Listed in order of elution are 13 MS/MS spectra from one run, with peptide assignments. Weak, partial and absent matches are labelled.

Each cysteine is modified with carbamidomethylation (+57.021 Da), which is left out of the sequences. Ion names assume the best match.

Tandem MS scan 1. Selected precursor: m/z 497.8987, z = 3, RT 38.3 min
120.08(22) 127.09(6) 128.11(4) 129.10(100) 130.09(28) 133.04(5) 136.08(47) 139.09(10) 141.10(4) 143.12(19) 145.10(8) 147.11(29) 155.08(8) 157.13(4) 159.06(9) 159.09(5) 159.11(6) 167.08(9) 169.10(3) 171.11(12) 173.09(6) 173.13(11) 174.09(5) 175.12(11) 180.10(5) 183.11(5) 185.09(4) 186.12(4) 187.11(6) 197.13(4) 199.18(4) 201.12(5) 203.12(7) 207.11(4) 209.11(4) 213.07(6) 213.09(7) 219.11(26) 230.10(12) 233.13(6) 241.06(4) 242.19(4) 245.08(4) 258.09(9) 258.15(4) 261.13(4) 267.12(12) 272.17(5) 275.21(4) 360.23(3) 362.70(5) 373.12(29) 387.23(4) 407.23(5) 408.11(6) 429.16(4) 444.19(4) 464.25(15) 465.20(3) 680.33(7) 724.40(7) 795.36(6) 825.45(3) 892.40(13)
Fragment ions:
147.11 y1
407.23 y3
464.25 y4
680.33 y6
892.40 y8
258.09 b2
373.12 b3
129.10 y1-H2O
130.09 y1-NH3
159.06 a1
230.10 a2
429.16 int PDTD
133.04 immonium C(cam)
136.08 immonium Y
Peptide call: [+26.0157]-CADVKPDTDGPYK
Confidence: 85%
Precursor error: +2.1 ppm; Intensity explained: 48%; Species: Treponema denticola; Residues the ladder does not order: C1-A2, V4-K5, P6-D7, T8-D9, P11-Y12

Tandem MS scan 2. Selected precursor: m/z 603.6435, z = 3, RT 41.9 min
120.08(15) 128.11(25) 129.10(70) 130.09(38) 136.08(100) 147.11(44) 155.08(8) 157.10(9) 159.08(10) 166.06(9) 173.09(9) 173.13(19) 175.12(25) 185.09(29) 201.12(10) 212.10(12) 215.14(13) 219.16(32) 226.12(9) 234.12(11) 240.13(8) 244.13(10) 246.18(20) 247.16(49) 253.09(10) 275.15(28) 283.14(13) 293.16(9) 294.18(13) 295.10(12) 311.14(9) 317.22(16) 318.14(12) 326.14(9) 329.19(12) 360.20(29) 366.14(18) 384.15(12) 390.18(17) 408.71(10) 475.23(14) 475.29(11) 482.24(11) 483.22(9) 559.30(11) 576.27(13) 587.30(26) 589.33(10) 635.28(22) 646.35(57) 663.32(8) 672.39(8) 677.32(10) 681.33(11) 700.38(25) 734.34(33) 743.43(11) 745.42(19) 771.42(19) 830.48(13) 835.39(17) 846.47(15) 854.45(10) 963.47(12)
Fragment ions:
147.11 y1
246.18 y2
317.22 y3
475.29 y5
589.33 y6
646.35 y7
745.42 y8
846.47 y9
293.16 b2
963.47 b7
482.24 b7++
129.10 y1-H2O
130.09 y1-NH3
201.12 y4-NH3++
275.15 b2-H2O
390.18 b3-H2O
681.33 b5-H2O
128.11 a1
136.08 immonium Y
Peptide call: [+42.0106]-LHDKYYTTVGNGTAVK
Confidence: 85%
Precursor error: -1.0 ppm; Intensity explained: 43%; Species: Treponema denticola; Residues the ladder does not order: L1-H2, D3-T7, G12-T13

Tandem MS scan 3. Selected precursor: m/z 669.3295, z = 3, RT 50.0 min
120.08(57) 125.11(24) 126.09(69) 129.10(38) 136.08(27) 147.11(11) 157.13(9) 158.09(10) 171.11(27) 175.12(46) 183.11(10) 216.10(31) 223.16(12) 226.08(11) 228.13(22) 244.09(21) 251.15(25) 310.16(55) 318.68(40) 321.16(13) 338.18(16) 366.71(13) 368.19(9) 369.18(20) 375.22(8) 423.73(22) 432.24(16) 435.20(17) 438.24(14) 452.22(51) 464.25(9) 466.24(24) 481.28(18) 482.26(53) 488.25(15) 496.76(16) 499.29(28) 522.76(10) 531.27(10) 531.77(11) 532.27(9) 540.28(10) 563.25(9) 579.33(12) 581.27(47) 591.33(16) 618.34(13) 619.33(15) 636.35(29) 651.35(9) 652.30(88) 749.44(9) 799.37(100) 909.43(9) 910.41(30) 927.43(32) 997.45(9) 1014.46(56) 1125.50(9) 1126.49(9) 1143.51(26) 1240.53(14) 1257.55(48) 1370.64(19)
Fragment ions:
175.12 y1
338.18 y2
452.22 y3
581.27 y4
652.30 y5
799.37 y6
927.43 y7
1014.46 y8
1143.51 y9
1257.55 y10
1370.64 y11
171.11 b1
228.13 b2
499.29 b5
636.35 b6
318.68 b6++
749.44 b7
375.22 b7++
432.24 b8++
496.76 b9++
540.28 b10++
158.09 y1-NH3
321.16 y2-NH3
435.20 y3-NH3
563.25 y4-H2O
909.43 y7-H2O
910.41 y7-NH3
1125.50 y9-H2O
1240.53 y10-NH3
368.19 b4-H2O
369.18 b4-NH3
481.28 b5-H2O
482.26 b5-NH3
618.34 b6-H2O
619.33 b6-NH3
310.16 b6-NH3++
366.71 b7-NH3++
423.73 b8-NH3++
488.25 b9-NH3++
531.27 b10-H2O++
216.10 int SQ
223.16 int LH-CO
226.08 int NE-H2O
244.09 int NE
251.15 int LH
120.08 immonium F
136.08 immonium Y
531.77 b10-H2O++ iso1
1126.49 y9-H2O iso1
Peptide call: [+42.0106]-KGGTLHLNESQFAENYR
Confidence: 90%
Precursor error: +0.7 ppm; Intensity explained: 83%; Species: Treponema denticola; Residues the ladder does not order: G3-L5

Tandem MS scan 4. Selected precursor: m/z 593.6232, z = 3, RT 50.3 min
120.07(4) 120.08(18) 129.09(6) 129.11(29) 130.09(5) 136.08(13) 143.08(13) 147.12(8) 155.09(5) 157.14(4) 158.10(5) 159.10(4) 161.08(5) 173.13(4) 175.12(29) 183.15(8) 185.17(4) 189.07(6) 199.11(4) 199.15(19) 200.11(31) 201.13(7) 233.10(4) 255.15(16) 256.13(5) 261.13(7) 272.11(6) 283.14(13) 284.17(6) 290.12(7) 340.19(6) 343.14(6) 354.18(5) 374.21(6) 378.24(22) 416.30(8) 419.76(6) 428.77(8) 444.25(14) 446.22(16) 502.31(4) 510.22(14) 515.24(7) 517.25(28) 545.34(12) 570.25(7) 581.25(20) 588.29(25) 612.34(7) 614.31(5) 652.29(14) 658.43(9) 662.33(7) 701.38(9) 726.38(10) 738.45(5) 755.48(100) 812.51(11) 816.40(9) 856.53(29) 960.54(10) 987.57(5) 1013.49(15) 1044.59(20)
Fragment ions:
510.22 y4
581.25 y5
652.29 y6
444.25 b4
612.34 b6
726.38 b7
1013.49 b10
446.22 y4-CH4SO
517.25 y5-CH4SO
588.29 y6-CH4SO
701.38 y7-CH4SO
816.40 y8-CH4SO
Peptide call: KSDLPANATDLAAGMM[+15.9949]R isolated at M+1
Confidence: 45%
Lower-ranked matches: KSDLPANATDLAAGM[+15.9949]MR isolated at M+1 45%
Too few site-determining ions to place the modification firmly.
Species: Treponema denticola

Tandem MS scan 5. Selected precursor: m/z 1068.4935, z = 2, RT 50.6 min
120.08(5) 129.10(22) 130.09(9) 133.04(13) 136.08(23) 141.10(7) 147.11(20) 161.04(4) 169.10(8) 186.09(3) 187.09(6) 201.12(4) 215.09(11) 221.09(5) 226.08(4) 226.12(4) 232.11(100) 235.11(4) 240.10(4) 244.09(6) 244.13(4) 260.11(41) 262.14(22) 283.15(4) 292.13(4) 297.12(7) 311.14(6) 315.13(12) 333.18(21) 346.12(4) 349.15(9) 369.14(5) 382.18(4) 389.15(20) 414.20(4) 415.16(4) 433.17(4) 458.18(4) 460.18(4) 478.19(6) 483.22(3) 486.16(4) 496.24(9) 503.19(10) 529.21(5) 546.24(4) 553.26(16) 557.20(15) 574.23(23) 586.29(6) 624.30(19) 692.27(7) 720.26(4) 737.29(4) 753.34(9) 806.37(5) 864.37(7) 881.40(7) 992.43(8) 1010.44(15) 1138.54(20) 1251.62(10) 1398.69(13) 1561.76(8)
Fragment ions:
147.11 y1
262.14 y2
333.18 y3
496.24 y4
553.26 y5
624.30 y6
753.34 y7
881.40 y8
1010.44 y9
1138.54 y10
1251.62 y11
1398.69 y12
1561.76 y13
260.11 b2
389.15 b3
503.19 b4
574.23 b5
737.29 b6
129.10 y1-H2O
130.09 y1-NH3
244.13 y2-H2O
864.37 y8-NH3
992.43 y9-H2O
486.16 b4-NH3
557.20 b5-NH3
720.26 b6-NH3
133.04 a1
232.11 a2
546.24 a5
186.09 int NA
221.09 int GY
226.08 int EN-H2O
235.11 int AY
244.09 int EN
283.15 int YF-CO
292.13 int AGY
297.12 int ENA-H2O
311.14 int YF
315.13 int ENA
349.15 int NAY
382.18 int AYF
414.20 int VENA
478.19 int ENAY
120.08 immonium F
136.08 immonium Y
Peptide call: CVENAYFIKEQEAGYADK isolated at M+1
Confidence: 99%
Intensity explained: 86%; Species: Treponema denticola; Residues the ladder does not order: C1-V2

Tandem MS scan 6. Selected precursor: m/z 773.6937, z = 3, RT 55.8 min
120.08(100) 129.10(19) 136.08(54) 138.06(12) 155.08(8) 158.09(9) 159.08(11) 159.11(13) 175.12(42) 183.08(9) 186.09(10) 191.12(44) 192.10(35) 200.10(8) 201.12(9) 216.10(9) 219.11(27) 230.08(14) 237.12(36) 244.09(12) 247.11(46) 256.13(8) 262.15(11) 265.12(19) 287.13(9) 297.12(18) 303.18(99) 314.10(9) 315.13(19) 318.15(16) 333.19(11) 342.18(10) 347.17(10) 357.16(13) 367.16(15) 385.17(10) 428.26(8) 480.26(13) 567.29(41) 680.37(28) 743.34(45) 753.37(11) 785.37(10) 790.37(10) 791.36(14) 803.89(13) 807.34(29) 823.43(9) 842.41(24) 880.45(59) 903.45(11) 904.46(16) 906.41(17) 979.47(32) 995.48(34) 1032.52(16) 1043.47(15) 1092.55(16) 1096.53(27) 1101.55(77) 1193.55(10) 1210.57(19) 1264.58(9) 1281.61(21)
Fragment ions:
175.12 y1
303.18 y2
807.34 y7
906.41 y8
1043.47 y9
785.37 y14++
219.11 b2
347.17 b3
158.09 y1-NH3
743.34 y7-CH4SO
842.41 y8-CH4SO
979.47 y9-CH4SO
1092.55 y10-CH4SO
753.37 y14-CH4SO++
191.12 a2
256.13 int TGP
315.13 int AQD
342.18 int VGAN
357.16 int PMQ
120.08 immonium F
Peptide call: FAQDSVTGPMQLHVGANM[+15.9949]DQR isolated at M+1
Confidence: 90%
Intensity explained: 40%; Species: Treponema denticola; Residues the ladder does not order: F1-A2, D4-T7, G8-L12, G15-D19

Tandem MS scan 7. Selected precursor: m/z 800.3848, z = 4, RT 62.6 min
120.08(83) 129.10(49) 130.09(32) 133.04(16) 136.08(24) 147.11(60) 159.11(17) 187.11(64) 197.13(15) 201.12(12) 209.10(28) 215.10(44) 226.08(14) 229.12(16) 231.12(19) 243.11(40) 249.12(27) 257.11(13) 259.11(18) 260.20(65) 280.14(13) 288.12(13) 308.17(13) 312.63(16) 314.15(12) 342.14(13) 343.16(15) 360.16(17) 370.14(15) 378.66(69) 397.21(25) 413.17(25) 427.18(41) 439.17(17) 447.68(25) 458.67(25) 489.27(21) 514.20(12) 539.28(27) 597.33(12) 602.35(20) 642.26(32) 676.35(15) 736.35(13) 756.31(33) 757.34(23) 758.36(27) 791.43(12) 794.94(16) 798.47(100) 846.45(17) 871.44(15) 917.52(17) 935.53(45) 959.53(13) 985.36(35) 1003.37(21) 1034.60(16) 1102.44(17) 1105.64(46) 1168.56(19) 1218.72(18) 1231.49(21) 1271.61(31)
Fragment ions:
147.11 y1
260.20 y2
489.27 y4
602.35 y5
798.47 y7
935.53 y8
1034.60 y9
1105.64 y10
1218.72 y11
794.94 y15++
209.10 b2
280.14 b3
427.18 b4
514.20 b5
642.26 b6
756.31 b7
378.66 b7++
458.67 b8++
1003.37 b9
1102.44 b10
1231.49 b11
129.10 y1-H2O
130.09 y1-NH3
917.52 y8-H2O
312.63 b6-H2O++
370.14 b7-NH3++
985.36 b9-H2O
159.11 int SV-CO
187.11 int SV
197.13 int PV
201.12 int VE-CO
229.12 int VE
243.11 int QN
249.12 int FT
288.12 int TEG
308.17 int AVH
314.15 int ANQ
539.28 int PVIND
120.08 immonium F
133.04 immonium C(cam)
Peptide call: HAAM[+15.9949]SQNCSVEFTEGANQIAVHPVINDIK isolated at M+2
Confidence: 99%
Intensity explained: 73%; Species: Treponema denticola; Residues the ladder does not order: H1-A2, F12-E14, G15-Q18, P23-V24, N26-D27

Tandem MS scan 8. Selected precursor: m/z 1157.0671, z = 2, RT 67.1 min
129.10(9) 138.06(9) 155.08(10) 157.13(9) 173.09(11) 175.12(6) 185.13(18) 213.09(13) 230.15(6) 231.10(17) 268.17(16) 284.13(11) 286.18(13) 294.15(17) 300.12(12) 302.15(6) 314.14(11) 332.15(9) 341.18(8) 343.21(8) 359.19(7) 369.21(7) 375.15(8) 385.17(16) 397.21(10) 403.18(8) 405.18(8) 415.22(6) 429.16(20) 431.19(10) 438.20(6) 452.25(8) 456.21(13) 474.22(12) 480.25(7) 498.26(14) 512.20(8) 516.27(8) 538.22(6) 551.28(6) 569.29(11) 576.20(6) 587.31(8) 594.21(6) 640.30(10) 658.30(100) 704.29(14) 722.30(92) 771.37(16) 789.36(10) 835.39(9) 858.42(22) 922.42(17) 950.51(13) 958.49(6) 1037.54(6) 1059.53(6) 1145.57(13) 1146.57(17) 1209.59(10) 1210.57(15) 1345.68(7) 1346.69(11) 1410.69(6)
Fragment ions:
294.15 y2
538.22 y4
722.30 y6
835.39 y7
922.42 y8
185.13 b2
286.18 b3
415.22 b4
516.27 b5
587.31 b6
789.36 b8
129.10 y1-H2O
230.15 y2-CH4SO
359.19 y3-CH4SO
405.18 y3-H2O
474.22 y4-CH4SO
658.30 y6-CH4SO
704.29 y6-H2O
858.42 y8-CH4SO
1145.57 y11-CH4SO
1345.68 y13-CH4SO
268.17 b3-H2O
397.21 b4-H2O
498.26 b5-H2O
569.29 b6-H2O
157.13 a2
300.12 int PSD
314.14 int TET-H2O
332.15 int TET
375.15 int TASD
403.18 int ATET
429.16 int PSDE
576.20 int PSDEM[+15.9949]
1146.57 y11-CH4SO iso1
1346.69 y13-CH4SO iso1
Peptide call: LATETASDITVSTVSLPSDEM[+15.9949]K isolated at M+2
Confidence: 99%
Intensity explained: 67%; Species: Treponema denticola; Residues the ladder does not order: L1-A2, S7-D8, I9-V14, P17-S18, D19-E20, M21-K22

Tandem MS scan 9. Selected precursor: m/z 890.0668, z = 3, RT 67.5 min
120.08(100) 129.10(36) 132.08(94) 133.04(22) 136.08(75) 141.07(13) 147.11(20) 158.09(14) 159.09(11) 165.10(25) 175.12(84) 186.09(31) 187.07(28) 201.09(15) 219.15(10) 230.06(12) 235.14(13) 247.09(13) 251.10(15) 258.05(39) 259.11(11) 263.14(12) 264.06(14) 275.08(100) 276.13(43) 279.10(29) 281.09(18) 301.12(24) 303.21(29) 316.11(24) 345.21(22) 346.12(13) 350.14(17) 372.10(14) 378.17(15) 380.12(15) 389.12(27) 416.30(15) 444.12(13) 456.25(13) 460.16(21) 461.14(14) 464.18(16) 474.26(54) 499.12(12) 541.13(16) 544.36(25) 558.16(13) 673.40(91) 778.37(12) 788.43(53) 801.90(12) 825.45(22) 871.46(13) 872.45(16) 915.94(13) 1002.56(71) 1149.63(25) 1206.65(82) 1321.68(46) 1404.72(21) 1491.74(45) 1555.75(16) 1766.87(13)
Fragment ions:
175.12 y1
303.21 y2
416.30 y3
544.36 y4
673.40 y5
788.43 y6
1002.56 y8
1149.63 y9
1206.65 y10
1321.68 y11
1555.75 y13
778.37 y13++
915.94 y15++
275.08 b2
389.12 b3
460.16 b4
158.09 y1-NH3
871.46 y7-H2O
872.45 y7-NH3
1404.72 y12-CH4SO
1491.74 y13-CH4SO
1766.87 y15-CH4SO
258.05 b2-NH3
372.10 b3-NH3
558.16 b5-NH3
247.09 a2
186.09 int NA
187.07 int AD
235.14 int YV-CO
251.10 int DY-CO
263.14 int YV
276.13 int FQ
279.10 int DY
301.12 int NAD
346.12 int CNA
350.14 int ADY
378.17 int DYV
464.18 int NADY
120.08 immonium F
133.04 immonium C(cam)
136.08 immonium Y
Peptide call: NCNADYVFQSM[+15.9949]DGFLTDEQIKR isolated at M+1
Confidence: 99%
Intensity explained: 73%; Species: Treponema denticola; Residues the ladder does not order: N1-C2, D5-V7, F8-Q9, S10-M11, L15-T16

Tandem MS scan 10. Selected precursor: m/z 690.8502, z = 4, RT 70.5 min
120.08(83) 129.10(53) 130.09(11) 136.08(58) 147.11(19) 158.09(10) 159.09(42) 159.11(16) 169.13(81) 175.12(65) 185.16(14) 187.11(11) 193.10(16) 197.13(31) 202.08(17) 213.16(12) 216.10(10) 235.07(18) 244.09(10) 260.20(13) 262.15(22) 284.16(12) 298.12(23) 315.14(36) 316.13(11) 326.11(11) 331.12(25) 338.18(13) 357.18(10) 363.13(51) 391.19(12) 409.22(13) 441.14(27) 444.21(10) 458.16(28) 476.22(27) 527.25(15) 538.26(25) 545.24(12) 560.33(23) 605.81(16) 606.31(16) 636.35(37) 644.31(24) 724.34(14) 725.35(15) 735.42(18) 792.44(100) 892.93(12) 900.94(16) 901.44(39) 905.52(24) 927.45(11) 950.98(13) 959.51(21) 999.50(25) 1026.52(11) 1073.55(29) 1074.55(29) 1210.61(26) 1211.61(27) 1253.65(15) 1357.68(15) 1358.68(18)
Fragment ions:
175.12 y1
560.33 y4
959.51 y8
1073.55 y9
1210.61 y10
605.81 y10++
1357.68 y11
901.44 y15++
950.98 y16++
999.50 y17++
235.07 b2
363.13 b3
476.22 b4
158.09 y1-NH3
892.93 y15-NH3++
1253.65 y22-H2O++
644.31 b6-H2O
1026.52 b10-H2O
284.16 int SVP
120.08 immonium F
159.09 immonium W
606.31 y10++ iso1
1074.55 y9 iso1
1211.61 y10 iso1
1358.68 y11 iso1
Peptide call: M[+15.9949]SQLVSVPVSN[+0.9840]ELFHNGNVEAWKR isolated at M+2
Confidence: 85%
Intensity explained: 43%; Species: Treponema denticola; Residues the ladder does not order: M1-S2, V5-V7, S10-L13, G17-E20, A21-K23

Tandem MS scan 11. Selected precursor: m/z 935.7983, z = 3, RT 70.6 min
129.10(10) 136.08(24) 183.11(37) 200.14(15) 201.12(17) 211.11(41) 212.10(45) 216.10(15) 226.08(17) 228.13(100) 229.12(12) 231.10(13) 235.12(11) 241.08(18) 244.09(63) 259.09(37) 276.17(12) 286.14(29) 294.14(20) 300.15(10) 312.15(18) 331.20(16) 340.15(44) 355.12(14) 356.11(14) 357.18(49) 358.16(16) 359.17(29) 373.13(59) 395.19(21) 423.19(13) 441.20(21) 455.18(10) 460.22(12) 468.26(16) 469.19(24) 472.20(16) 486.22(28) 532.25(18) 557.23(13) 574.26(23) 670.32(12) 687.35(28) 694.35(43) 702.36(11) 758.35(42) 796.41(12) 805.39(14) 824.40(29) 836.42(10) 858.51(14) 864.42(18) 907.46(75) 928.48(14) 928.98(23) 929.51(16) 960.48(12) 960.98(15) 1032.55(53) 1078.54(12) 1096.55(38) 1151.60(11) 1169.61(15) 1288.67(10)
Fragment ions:
294.14 y2
395.19 y3
532.25 y4
758.35 y6
1096.55 y9
960.48 y16++
228.13 b2
357.18 b3
486.22 b4
129.10 y1-H2O
694.35 y6-CH4SO
1032.55 y9-CH4SO
1078.54 y9-H2O
1169.61 y10-CH4SO
928.48 y16-CH4SO++
211.11 b2-NH3
340.15 b3-NH3
469.19 b4-NH3
200.14 a2
286.14 int VAD
300.15 int EVA
355.12 int NEE-H2O
358.16 int EEV
359.17 int PNF
373.13 int NEE
460.22 int PNFT
472.20 int NEEV
574.26 int PNFTN
687.35 int PNFTNI
702.36 int PLQPEH
928.98 y16-CH4SO++ iso1
960.98 y16++ iso1
Peptide call: LNEEVADLPNFTNIHPLQPEHTM[+15.9949]K isolated at M+2
Confidence: 90%
Intensity explained: 57%; Species: Treponema denticola; Residues the ladder does not order: L1-N2, V5-L8, P9-H15, P16-Q18, P19-E20, M23-K24

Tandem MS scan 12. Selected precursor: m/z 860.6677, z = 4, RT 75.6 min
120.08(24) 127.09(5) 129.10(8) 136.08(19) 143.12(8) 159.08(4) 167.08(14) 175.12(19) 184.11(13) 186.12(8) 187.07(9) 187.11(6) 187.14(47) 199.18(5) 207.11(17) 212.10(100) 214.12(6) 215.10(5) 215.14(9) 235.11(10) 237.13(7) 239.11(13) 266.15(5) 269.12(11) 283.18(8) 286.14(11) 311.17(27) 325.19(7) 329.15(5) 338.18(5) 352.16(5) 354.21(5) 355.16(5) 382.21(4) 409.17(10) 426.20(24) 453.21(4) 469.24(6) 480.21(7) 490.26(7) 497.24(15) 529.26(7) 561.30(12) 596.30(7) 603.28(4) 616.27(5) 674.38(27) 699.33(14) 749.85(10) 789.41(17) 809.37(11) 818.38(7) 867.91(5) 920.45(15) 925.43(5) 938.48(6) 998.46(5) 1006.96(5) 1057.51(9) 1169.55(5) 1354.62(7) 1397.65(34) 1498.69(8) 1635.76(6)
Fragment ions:
175.12 y1
490.26 y4
561.30 y5
674.38 y6
789.41 y7
920.45 y8
1057.51 y9
529.26 y9++
1397.65 y12
699.33 y12++
1498.69 y13
749.85 y13++
1635.76 y14
818.38 y14++
867.91 y15++
925.43 y16++
1006.96 y17++
215.14 b2
809.37 y14-H2O++
187.14 a2
159.08 int AS
184.11 int PN-CO
186.12 int NV-CO
187.07 int DA
187.11 int VS
207.11 int SF-CO
212.10 int PN
214.12 int NV
215.10 int VD
235.11 int SF
237.13 int VH
239.11 int HT
269.12 int GPN
286.14 int VDA
311.17 int PNV
325.19 int LPN
329.15 int NVD
338.18 int VHT
352.16 int DVH
382.21 int GPNL
426.20 int PNVD
453.21 int DVHT
497.24 int PNVDA
596.30 int PNVDAV
603.28 int PNLYD
120.08 immonium F
136.08 immonium Y
Peptide call: TLPNVDAVSFGPNLYDVHTPNEHMDIASVER isolated at M+2
Confidence: 85%
Intensity explained: 85%; Species: Treponema denticola; Residues the ladder does not order: T1-L2, P3-L14, P20-E22, S28-E30

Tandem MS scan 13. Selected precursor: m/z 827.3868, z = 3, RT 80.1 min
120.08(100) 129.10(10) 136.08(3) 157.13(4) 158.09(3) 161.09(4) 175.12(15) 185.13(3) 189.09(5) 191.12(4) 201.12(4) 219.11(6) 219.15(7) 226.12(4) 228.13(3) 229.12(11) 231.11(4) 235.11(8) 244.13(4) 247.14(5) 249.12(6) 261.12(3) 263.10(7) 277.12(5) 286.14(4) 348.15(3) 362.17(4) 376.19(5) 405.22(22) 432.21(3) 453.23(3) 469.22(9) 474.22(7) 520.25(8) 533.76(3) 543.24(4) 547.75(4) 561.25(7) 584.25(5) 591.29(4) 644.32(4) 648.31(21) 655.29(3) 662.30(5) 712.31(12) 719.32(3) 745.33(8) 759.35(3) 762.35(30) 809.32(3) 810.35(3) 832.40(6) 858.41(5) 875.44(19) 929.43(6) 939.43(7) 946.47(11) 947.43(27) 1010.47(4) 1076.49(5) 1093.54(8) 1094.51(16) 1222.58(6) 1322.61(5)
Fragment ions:
175.12 y1
469.22 y3
584.25 y4
655.29 y5
712.31 y6
939.43 y8
1010.47 y9
189.09 b2
432.21 b4
561.25 b5
662.30 b6
719.32 b7
832.40 b8
947.43 b9
474.22 b9++
1094.51 b10
547.75 b10++
1322.61 b12
158.09 y1-NH3
405.22 y3-CH4SO
520.25 y4-CH4SO
591.29 y5-CH4SO
648.31 y6-CH4SO
809.32 y7-NH3
875.44 y8-CH4SO
946.47 y9-CH4SO
1093.54 y10-CH4SO
1222.58 y11-CH4SO
543.24 b5-H2O
1076.49 b10-H2O
762.35 b14-NH3++
161.09 a2
157.13 int AL-CO
185.13 int AL
191.12 int FA-CO
201.12 int LD-CO
219.11 int FA
219.15 int FV-CO
228.13 int LN
229.12 int LD
235.11 int DF-CO
244.13 int DK
247.14 int FV
249.12 int EF-CO
263.10 int DF
277.12 int EF
286.14 int GLD
348.15 int EFA
362.17 int DFV
376.19 int LDF
120.08 immonium F
Peptide call: STDKETGLDFVEFALNGADFM[+15.9949]R isolated at M+1
Confidence: 99%
Intensity explained: 89%; Species: Treponema denticola; Residues the ladder does not order: S1-T2, D3-K4, V11-E12, L15-N16, F20-M21

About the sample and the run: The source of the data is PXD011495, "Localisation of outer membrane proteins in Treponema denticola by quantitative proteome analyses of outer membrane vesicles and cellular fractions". The sample derives from Treponema denticola ATCC 35405. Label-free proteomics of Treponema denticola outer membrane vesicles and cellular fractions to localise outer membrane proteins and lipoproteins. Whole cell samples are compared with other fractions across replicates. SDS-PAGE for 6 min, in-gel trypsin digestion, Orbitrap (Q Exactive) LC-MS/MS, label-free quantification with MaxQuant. Conditions of this sample: strain: ATCC 35405. The digest was prepared with trypsin. Recorded on Q Exactive.